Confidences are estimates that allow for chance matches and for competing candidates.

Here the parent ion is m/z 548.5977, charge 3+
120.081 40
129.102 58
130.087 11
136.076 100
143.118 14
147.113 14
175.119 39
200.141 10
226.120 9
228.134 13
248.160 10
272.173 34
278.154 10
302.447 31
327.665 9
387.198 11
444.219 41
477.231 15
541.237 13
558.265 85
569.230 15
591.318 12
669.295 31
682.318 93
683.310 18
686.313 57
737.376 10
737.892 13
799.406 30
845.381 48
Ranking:
- TEHSNIYLQNGPDR, probability 99%
Formula: C69H106N22O25 | Precursor error: +0.8 ppm | Explained intensity: 65% | Bond coverage: 8 of 13 | Organism: Homo sapiens
Annotation: 175.119 y1, 387.198 y3, 444.219 y4, 558.265 y5, 686.313 y6, 799.406 y7, 569.230 b5, 682.318 b6, 845.381 b7, 541.237 y5-NH3, 669.295 y6-NH3, 200.141 int. NI-CO, 228.134 int. NI, 136.076 immonium Y

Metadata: Sample origin: Homo sapiens. Protein cleavage by trypsin. The experiment used Q Exactive HF as its mass spectrometer.